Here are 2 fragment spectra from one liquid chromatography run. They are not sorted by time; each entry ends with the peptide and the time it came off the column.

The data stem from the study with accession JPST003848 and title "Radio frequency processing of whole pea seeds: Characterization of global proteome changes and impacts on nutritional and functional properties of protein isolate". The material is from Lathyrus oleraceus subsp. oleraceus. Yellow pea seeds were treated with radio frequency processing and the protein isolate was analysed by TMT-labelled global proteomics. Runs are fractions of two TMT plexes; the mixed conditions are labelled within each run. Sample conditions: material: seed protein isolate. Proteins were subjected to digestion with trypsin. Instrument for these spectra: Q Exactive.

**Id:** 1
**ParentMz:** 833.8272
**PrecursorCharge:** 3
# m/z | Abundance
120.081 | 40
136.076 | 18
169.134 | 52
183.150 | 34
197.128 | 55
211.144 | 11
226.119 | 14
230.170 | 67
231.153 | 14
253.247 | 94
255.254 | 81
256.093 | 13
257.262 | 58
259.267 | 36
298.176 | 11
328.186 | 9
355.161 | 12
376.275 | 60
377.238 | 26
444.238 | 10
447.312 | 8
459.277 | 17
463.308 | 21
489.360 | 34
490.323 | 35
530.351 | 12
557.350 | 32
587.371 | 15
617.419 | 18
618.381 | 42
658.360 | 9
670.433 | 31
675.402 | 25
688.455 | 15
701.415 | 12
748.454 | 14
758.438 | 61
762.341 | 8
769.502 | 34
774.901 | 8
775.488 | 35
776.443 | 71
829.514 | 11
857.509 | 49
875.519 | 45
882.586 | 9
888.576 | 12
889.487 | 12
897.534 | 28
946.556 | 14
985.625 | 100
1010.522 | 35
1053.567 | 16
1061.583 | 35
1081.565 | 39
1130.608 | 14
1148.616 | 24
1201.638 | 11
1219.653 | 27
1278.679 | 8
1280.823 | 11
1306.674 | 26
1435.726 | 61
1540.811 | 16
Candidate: [TMT6plex]-FIQGTVADSAPVVPISAQLK[TMT6plex]
Estimated probability: 99%
Also possible: none found
Identified fragments: imm. F 120.081 | int(PV-CO) 169.134 | int(PI-CO) 183.150 | int(PV) 197.128 | int(PI) 211.144 | intact tag 230.170 | int(PIS) 298.176 | y1 376.275 | b1 377.238 | y2 489.360 | b2 490.323 | y3 617.419 | b3 618.381 | b4 675.402 | y4 688.455 | b5-H2O 758.438 | y5 775.488 | b6-H2O 857.509 | b6 875.519 | y6 888.576 | b7 946.556 | y7 985.625 | b8 1061.583 | b9-H2O 1130.608 | b9 1148.616 | b10-H2O 1201.638 | b10 1219.653 | y10 1280.823
Elution time: 77.0 minutes

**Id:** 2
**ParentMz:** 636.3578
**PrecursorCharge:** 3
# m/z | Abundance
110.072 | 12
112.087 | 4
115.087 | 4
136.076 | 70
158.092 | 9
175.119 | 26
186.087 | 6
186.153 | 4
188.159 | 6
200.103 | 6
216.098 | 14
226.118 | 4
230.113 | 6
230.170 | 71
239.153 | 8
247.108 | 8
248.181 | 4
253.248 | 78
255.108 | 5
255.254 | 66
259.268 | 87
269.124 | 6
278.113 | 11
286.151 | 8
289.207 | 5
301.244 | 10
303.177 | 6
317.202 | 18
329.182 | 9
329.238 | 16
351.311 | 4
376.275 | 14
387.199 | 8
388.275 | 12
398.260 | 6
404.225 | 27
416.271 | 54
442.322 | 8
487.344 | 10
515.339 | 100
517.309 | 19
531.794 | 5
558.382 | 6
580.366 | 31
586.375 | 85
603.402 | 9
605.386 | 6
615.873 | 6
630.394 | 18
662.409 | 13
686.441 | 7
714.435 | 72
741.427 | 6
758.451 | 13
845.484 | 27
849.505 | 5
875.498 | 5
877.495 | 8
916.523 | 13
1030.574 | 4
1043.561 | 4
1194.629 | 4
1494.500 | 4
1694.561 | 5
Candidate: [TMT6plex]-SVVAQYNASQLITQR
Estimated probability: 99%
Also possible: none found
Identified fragments: imm. R-NH3 112.087 | imm. Y 136.076 | y1-NH3 158.092 | y1 175.119 | int(NA) 186.087 | int(AQ) 200.103 | int(SQ) 216.098 | int(TQ) 230.113 | intact tag 230.170 | int(YN) 278.113 | y2-NH3 286.151 | a1 289.207 | y2 303.177 | b1 317.202 | int(SQL) 329.182 | y3-NH3 387.199 | a2 388.275 | b2-H2O 398.260 | y3 404.225 | b2 416.271 | a3 487.344 | b3 515.339 | y4 517.309 | a4 558.382 | b4 586.375 | y5 630.394 | a5 686.441 | b5 714.435 | y6-NH3 741.427 | y6 758.451 | y7 845.484 | a6 849.505 | b6 877.495 | y8 916.523
Elution time: 53.6 minutes